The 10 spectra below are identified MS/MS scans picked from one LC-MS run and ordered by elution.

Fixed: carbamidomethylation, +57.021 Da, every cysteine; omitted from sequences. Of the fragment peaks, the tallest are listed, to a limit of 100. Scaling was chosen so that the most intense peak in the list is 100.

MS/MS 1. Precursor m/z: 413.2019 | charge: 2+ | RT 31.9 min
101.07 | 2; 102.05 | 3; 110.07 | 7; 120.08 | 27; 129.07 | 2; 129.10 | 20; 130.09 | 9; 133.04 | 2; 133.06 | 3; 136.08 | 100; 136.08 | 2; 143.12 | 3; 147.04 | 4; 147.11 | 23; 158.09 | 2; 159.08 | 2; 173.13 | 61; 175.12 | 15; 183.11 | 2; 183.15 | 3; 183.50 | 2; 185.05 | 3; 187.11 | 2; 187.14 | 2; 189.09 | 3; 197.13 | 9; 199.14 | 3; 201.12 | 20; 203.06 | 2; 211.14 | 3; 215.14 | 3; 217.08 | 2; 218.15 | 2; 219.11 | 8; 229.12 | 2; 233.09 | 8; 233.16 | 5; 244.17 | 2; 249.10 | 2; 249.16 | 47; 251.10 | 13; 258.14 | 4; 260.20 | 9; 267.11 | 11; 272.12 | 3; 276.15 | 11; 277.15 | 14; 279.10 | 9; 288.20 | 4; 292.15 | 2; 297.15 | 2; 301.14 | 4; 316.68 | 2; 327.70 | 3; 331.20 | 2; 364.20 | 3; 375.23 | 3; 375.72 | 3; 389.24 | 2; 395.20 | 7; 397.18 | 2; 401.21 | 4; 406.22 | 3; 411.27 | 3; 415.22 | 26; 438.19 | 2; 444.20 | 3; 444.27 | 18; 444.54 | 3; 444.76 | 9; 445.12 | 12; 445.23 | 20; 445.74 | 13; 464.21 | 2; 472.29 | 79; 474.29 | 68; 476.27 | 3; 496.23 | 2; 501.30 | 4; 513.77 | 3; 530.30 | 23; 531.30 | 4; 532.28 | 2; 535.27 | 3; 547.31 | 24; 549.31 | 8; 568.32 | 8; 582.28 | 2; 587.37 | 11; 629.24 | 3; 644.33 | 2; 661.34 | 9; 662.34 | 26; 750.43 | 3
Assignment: YDASELK - 90%
Modifications: none | Order not fixed by the main ion series: none
Ions assigned: {"imm Y": 136.08, "y6": 662.34, "y5": 547.31, "y1": 147.11, "y1-H2O": 129.10, "a2": 251.10, "y2": 260.20, "b2": 279.10, "y1-NH3": 130.09, "imm E": 102.05, "y4": 476.27, "y6-H2O": 644.33, "y3": 389.24}

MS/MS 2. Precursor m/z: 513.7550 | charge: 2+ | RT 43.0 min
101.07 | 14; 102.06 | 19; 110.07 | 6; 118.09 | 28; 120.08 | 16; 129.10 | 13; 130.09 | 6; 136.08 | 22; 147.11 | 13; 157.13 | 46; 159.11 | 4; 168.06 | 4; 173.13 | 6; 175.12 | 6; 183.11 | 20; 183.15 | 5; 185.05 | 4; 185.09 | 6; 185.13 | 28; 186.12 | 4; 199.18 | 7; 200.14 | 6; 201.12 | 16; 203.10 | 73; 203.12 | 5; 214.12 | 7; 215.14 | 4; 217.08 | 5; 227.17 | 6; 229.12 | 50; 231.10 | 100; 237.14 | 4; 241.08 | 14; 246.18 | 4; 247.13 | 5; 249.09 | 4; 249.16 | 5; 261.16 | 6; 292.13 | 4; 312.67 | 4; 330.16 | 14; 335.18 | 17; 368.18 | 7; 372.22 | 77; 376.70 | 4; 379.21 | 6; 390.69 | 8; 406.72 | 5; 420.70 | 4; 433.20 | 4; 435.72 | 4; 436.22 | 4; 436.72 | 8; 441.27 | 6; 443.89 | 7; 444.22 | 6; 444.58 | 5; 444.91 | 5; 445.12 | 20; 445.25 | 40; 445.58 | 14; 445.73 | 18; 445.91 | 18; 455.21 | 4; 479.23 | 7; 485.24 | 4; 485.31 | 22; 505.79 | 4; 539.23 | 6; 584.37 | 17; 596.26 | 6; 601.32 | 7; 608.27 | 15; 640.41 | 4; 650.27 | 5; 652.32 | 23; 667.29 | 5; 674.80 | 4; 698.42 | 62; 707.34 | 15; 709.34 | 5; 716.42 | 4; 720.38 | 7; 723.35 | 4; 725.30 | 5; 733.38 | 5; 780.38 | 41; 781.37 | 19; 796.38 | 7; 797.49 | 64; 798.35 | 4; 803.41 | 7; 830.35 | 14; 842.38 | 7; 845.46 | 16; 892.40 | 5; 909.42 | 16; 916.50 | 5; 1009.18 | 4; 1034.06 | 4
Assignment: ALGHCLQEV - 98%
Modifications: only the fixed ones | Protein match: Pulmonary surfactant-associated protein B (SFTPB, P07988) | Protein positions: 51-59 | Order not fixed by the main ion series: A1-L2, G3-H4
Ions assigned: {"y2-H2O": 229.12, "a2": 157.13, "b7": 780.38, "y1": 118.09, "b2": 185.13, "b6": 652.32, "imm E": 102.06, "b8": 909.42, "imm Q": 101.07, "b7^2": 390.69, "y7": 842.38, "imm H": 110.07, "b5": 539.23, "b4": 379.21, "b8-NH3": 892.40, "y2": 247.13, "b8^2": 455.21}

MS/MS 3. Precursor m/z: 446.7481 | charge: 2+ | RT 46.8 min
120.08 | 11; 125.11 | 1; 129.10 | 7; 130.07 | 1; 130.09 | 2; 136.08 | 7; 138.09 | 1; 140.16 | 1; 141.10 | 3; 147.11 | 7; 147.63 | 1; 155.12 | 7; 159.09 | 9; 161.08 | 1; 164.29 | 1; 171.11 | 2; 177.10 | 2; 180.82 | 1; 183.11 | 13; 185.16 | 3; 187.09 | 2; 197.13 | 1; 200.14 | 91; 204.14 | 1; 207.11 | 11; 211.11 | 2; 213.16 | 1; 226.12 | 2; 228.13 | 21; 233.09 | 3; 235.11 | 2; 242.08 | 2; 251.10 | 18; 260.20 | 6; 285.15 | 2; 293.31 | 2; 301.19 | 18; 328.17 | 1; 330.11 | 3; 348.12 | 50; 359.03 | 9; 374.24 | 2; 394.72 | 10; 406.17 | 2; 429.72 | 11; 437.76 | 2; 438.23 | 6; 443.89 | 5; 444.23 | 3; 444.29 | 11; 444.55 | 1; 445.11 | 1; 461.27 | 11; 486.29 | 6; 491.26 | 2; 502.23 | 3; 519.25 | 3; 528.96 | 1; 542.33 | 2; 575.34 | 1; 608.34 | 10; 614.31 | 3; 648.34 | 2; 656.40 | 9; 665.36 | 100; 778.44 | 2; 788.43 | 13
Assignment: NLGFSNLK - 99%
Modifications: none | Protein match: Scavenger receptor cysteine-rich domain-containing protein DMBT1 (DMBT1, Q9UGM3) | Protein positions: 1805-1812 | Order not fixed by the main ion series: none
Ions assigned: {"y6": 665.36, "a2": 200.14, "b2": 228.13, "int FS-CO": 207.11, "imm F": 120.08, "y4": 461.27, "y5": 608.34, "y1-H2O": 129.10, "y1": 147.11, "y2": 260.20, "p-NH3^2": 438.23, "b5-NH3": 502.23, "b5": 519.25, "y7": 778.44, "y6-NH3": 648.34, "y3": 374.24, "b2-NH3": 211.11, "int LG": 171.11, "int FS": 235.11, "y1-NH3": 130.09, "b3": 285.15, "int GFSN": 406.17}

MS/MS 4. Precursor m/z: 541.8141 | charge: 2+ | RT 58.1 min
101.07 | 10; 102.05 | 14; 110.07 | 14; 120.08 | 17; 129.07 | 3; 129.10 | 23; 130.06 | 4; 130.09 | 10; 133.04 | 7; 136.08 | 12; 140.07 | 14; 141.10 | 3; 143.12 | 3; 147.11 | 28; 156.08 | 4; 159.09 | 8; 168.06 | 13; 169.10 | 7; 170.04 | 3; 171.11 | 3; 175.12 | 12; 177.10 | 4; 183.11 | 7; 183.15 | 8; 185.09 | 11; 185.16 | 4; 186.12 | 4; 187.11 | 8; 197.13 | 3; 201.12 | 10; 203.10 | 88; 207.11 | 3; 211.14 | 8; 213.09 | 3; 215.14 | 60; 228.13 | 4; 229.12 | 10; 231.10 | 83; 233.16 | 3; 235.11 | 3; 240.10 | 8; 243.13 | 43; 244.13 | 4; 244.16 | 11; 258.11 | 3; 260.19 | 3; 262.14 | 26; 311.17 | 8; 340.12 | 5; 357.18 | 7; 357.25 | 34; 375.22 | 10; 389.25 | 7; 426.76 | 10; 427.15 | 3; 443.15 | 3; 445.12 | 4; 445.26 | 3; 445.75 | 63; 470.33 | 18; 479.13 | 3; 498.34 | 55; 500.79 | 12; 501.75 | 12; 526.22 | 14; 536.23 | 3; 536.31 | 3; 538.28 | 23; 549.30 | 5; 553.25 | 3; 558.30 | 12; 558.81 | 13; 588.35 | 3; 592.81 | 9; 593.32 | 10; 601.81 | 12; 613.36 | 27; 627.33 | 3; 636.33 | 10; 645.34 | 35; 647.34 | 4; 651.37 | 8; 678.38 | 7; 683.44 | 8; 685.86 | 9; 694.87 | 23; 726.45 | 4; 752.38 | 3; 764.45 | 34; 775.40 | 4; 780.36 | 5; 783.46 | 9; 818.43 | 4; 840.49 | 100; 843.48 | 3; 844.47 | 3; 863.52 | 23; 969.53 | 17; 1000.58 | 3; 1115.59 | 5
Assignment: LEGGIDPILR - 99%
Modifications: none | Protein match: Myeloperoxidase (MPO, P05164) | Protein positions: 539-548 | Order not fixed by the main ion series: P7-L9
Ions assigned: {"y8": 840.49, "a2": 215.14, "y4": 498.34, "b2": 243.13, "y5": 613.36, "y9": 969.53, "imm E": 102.05, "y1": 175.12, "y7": 783.46, "b4": 357.18, "y6": 726.45, "int GGI": 228.13}

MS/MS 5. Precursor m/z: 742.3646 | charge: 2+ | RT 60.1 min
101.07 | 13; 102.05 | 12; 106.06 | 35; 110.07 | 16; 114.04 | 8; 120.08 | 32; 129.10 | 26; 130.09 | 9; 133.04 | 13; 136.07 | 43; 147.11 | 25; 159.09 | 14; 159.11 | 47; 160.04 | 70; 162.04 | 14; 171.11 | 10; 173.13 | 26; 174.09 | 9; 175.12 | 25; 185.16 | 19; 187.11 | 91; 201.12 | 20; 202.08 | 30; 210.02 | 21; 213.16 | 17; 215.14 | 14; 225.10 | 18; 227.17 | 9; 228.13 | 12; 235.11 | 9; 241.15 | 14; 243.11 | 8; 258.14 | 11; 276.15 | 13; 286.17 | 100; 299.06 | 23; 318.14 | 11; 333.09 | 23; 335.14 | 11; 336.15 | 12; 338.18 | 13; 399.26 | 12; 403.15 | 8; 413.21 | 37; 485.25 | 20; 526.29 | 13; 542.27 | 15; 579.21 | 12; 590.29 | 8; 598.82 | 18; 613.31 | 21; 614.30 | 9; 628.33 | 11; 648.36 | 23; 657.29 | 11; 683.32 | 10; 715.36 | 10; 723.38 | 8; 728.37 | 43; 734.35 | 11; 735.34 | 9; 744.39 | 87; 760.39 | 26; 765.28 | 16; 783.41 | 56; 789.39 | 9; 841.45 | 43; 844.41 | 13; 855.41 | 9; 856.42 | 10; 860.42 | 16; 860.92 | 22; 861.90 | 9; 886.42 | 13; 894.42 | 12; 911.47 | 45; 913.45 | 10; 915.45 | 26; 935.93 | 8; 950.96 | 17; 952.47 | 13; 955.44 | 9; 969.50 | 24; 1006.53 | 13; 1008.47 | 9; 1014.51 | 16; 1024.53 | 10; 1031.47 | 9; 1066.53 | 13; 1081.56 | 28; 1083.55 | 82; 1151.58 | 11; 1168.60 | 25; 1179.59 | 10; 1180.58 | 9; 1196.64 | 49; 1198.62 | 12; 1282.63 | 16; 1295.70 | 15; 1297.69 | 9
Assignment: NSNSGLQGLQFYR - 99%
Modifications: none | Protein match: Mucin-4 (MUC4, Q99102) | Protein positions: 4536-4548 | Order not fixed by the main ion series: N1-S2, G8-L9
Ions assigned: {"y6": 783.41, "y7": 911.47, "imm Y": 136.07, "imm F": 120.08, "b2": 202.08, "y9": 1081.56, "y10": 1168.60, "y1": 175.12, "y4": 613.31, "y3": 485.25, "y11": 1282.63, "imm Q": 101.07, "y2": 338.18, "y10-NH3": 1151.58, "y8": 1024.53, "b7-H2O": 683.32, "a2": 174.09, "b4": 403.15}

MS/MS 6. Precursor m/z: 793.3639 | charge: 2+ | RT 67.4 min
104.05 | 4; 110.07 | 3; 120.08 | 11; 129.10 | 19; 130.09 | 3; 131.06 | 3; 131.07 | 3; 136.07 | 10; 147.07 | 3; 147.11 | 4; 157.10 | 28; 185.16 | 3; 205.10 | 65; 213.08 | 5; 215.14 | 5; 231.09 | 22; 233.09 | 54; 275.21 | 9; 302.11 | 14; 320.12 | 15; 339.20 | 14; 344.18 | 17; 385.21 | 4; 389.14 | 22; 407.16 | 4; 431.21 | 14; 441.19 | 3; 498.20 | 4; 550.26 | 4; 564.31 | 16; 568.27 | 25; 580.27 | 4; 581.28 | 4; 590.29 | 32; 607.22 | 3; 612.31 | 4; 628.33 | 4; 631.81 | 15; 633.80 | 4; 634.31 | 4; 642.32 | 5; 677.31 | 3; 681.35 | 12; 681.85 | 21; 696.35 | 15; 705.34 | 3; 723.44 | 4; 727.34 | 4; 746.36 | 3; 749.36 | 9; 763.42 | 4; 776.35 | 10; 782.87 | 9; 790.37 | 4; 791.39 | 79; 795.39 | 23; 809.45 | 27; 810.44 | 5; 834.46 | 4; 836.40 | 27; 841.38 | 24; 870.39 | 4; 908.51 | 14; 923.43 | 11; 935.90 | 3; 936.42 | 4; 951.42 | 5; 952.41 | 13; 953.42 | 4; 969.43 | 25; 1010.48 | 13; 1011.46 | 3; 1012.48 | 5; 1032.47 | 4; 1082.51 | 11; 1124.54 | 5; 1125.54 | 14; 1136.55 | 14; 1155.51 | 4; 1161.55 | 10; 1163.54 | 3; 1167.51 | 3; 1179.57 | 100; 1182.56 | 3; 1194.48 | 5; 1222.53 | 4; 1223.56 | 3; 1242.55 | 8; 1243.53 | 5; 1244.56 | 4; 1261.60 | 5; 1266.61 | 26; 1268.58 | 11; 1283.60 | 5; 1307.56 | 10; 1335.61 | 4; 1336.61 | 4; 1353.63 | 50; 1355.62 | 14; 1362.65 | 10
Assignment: TMSSPLQCIHSPDL - 99%
Modifications: only the fixed ones | Protein match: Pulmonary surfactant-associated protein B (SFTPB, P07988) | Protein positions: 368-381 | Order not fixed by the main ion series: T1-M2, P12-L14
Ions assigned: {"y10": 1179.57, "a2": 205.10, "b2": 233.09, "y12": 1353.63, "y10^2": 590.29, "y11": 1266.61, "y5": 568.27, "y8": 969.43, "y7": 841.38, "b4-H2O": 389.14, "y3": 344.18, "b3": 320.12, "y4": 431.21, "int PLQ": 339.20, "b3-H2O": 302.11, "y8-NH3": 952.41, "y6": 681.35, "y9": 1082.51, "y10-H2O": 1161.55, "int PLQCIH": 749.36, "b11": 1242.55, "int PD": 213.08, "y8-H2O": 951.42, "y5-H2O": 550.26, "y12-NH3": 1336.61, "y11^2": 633.80, "imm M": 104.05, "y12-H2O": 1335.61, "y10-H2O^2": 581.28, "b7-H2O": 727.34, "b4": 407.16, "int SSPL": 385.21, "b10": 1155.51, "imm H": 110.07, "y12^2": 677.31}

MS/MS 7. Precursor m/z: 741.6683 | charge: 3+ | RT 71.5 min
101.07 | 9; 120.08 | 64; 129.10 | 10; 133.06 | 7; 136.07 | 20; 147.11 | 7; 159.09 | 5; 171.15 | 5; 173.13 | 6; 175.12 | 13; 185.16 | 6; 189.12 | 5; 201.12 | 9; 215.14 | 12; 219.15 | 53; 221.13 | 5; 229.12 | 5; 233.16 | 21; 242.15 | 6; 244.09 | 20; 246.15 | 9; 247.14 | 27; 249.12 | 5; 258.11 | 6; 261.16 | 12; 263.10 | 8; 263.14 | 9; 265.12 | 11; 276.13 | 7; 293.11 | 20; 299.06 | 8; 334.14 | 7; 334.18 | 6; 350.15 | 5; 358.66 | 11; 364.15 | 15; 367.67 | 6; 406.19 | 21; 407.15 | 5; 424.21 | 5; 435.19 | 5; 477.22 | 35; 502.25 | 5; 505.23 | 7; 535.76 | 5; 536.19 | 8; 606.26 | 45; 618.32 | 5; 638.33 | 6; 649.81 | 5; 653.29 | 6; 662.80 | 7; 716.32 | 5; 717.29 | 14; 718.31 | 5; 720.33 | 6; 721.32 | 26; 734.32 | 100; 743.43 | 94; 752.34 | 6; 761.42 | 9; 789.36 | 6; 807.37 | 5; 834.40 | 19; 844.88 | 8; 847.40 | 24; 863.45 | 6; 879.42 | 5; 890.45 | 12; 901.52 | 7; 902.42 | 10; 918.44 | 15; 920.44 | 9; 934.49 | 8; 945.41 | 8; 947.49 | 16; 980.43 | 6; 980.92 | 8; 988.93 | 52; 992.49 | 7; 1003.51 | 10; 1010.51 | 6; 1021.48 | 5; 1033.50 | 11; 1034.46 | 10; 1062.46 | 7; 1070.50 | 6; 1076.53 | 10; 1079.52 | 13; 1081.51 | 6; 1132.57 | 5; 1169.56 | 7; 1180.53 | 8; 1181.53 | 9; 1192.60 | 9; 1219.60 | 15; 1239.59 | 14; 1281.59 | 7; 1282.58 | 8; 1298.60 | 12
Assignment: VFSSNGQSITFDAIQEACAR with a sodium ion in place of a proton (+21.982 Da); the site is not settled - 90%
Ions assigned: {"y6": 734.32, "imm F": 120.08, "a2": 219.15, "y18^2": 988.93, "y5": 606.26, "y4": 477.22, "b2": 247.14, "y7": 847.40, "y3": 406.19, "y8": 918.44, "y6-NH3": 717.29, "y1": 175.12, "int IT": 215.14, "y6-H2O^2": 358.66, "b9-H2O": 902.42, "imm Q": 101.07, "y2": 246.15, "b9": 920.44, "int SI": 201.12, "y17^2": 945.41, "y15^2": 844.88, "y19^2": 1062.46, "b7": 720.33, "int SI-CO": 173.13, "b3": 334.18, "int IQ": 242.15, "y13^2": 752.34, "int QE": 258.11, "b8-H2O": 789.36, "y6^2": 367.67, "y18-NH3^2": 980.43, "y7^2": 424.21, "b8": 807.37, "int TF-CO": 221.13, "b10": 1021.48, "int TF": 249.12}

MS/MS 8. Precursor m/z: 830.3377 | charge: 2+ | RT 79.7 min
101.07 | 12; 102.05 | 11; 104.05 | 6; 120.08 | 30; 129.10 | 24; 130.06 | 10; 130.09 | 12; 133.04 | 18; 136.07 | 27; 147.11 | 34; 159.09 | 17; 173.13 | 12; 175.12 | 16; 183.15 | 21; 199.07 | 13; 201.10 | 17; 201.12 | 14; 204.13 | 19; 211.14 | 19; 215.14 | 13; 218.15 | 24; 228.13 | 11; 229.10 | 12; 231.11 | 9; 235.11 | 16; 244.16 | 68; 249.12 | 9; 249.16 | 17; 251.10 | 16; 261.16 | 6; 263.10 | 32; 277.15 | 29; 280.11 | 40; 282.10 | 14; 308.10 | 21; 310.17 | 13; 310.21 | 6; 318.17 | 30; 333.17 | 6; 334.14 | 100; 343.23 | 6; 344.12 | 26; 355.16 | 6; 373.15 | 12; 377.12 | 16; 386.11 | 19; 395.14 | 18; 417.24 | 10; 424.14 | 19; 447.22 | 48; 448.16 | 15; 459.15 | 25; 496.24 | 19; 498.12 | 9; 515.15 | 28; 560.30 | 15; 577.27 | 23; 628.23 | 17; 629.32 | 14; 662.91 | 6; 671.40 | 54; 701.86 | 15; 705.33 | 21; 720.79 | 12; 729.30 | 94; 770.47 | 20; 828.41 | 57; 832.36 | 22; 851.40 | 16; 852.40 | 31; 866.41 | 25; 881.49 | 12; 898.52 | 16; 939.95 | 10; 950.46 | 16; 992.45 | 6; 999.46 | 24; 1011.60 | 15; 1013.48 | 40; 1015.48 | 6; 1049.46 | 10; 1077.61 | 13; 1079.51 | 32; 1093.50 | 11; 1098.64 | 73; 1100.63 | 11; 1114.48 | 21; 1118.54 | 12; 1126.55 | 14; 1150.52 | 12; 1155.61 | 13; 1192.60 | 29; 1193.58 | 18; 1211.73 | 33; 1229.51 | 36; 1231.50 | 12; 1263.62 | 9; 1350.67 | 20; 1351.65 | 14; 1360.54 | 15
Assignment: DSPMDDFFQCVNGK - 99%
Modifications: only the fixed ones | Protein match: Complement factor I (CFI, P05156) | Protein positions: 220-233 | Order not fixed by the main ion series: D1-S2
Ions assigned: {"y12^2": 729.30, "y10": 1229.51, "y1": 147.11, "y7": 852.40, "imm F": 120.08, "y3": 318.17, "int PMD": 344.12, "int PMDD": 459.15, "y8": 999.46, "y1-H2O": 129.10, "y5": 577.27, "y6": 705.33, "y9": 1114.48, "y2": 204.13, "imm C(cam)": 133.04, "y11": 1360.54, "b3-H2O": 282.10, "imm Q": 101.07, "y12-NH3^2": 720.79, "y1-NH3": 130.09, "y4": 417.24, "imm M": 104.05}

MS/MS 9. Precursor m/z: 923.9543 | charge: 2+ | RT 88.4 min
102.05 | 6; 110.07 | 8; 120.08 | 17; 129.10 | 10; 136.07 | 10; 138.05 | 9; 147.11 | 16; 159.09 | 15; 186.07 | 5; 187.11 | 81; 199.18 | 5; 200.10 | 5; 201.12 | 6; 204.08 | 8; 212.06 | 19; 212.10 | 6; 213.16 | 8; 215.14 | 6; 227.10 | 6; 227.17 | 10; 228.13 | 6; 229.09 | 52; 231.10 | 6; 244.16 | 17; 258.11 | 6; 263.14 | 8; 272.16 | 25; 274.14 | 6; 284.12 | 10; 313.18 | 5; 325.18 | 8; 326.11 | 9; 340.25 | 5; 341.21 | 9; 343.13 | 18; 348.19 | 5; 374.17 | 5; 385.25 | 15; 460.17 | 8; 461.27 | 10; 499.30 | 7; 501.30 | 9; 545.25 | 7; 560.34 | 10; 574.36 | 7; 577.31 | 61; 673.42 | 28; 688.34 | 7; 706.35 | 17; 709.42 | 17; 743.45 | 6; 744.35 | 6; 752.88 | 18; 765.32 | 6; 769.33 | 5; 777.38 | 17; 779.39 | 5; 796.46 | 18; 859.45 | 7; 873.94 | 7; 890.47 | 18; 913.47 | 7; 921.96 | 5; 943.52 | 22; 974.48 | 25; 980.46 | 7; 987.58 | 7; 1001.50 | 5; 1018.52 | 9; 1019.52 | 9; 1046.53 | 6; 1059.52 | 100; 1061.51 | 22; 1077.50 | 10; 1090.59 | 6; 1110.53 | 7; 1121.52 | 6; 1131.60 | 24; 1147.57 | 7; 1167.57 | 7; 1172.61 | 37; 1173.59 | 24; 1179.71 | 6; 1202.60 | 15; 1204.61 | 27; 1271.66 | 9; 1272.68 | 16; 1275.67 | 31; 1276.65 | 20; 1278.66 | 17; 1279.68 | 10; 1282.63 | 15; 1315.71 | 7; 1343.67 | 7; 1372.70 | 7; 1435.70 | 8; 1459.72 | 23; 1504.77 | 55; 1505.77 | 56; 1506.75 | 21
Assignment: NNNPEFLQLAEPFWK - 99%
Modifications: none | Protein match: Complement component C7 (C7, P10643) | Protein positions: 264-278 | Order not fixed by the main ion series: P4-F6, P12-W14
Ions assigned: {"y4": 577.31, "y12 iso1": 1505.77, "y12": 1504.77, "b2": 229.09, "y9": 1131.60, "b2-NH3": 212.06, "y12^2": 752.88, "b3": 343.13, "y7": 890.47, "y6": 777.38, "y5": 706.35, "imm F": 120.08, "y1": 147.11, "imm W": 159.09, "y1-H2O": 129.10, "y8 iso1": 1019.52, "b3-NH3": 326.11, "y8": 1018.52, "y5-H2O": 688.34, "imm E": 102.05, "int QLA": 313.18, "y8-NH3": 1001.50, "int PEF": 374.17}

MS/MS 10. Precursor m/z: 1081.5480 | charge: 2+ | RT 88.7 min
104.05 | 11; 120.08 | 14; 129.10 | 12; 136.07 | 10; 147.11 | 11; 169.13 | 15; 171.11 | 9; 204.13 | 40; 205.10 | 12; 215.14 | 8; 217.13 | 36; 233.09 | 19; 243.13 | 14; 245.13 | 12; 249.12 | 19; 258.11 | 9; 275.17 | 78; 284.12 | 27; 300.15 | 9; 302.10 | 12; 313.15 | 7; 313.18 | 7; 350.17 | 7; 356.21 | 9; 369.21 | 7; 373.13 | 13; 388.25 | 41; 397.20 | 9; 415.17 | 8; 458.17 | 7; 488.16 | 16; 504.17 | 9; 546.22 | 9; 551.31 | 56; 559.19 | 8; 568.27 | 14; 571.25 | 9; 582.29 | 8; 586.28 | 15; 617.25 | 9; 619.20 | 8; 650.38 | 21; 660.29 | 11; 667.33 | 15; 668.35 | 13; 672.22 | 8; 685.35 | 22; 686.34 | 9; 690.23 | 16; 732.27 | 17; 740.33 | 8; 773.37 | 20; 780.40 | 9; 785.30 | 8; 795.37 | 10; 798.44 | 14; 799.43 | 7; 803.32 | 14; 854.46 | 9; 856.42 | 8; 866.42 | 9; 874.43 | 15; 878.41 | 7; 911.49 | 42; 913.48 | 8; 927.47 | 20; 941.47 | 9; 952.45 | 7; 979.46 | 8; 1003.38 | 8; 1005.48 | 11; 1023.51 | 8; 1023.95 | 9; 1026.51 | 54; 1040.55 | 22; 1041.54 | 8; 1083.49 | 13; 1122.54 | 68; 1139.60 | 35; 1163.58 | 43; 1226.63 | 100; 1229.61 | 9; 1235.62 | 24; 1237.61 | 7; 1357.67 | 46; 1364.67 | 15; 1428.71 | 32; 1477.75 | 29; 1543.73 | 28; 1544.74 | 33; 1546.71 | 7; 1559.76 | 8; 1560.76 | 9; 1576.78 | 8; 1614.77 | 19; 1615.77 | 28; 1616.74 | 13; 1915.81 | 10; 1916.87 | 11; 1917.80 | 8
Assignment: VAEGTQVLELPFKGDDITMV - 90%
Modifications: none | Protein match: Antithrombin-III (SERPINC1, P01008) | Protein positions: 295-314 | Order not fixed by the main ion series: V1-A2, G4-Q6, P11-I17, M19-V20
Ions assigned: {"y10": 1122.54, "y13": 1477.75, "y11": 1235.62, "b7": 685.35, "b10": 1040.55, "b9": 927.47, "y2": 249.12, "y12": 1364.67, "b6": 586.28, "b7-H2O": 667.33, "imm F": 120.08, "b6-H2O": 568.27, "imm M": 104.05, "y14-NH3^2": 780.40, "b2": 171.11, "b3": 300.15, "y3": 350.17}

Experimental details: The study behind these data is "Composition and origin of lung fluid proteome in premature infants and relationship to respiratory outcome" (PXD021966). Organism of origin: Homo sapiens. Sample conditions: material: tracheal aspirate; clinical group: intubated premature infant with lung injury. For digestion, trypsin was used. Fragment spectra were generated by HCD and measured on Q Exactive.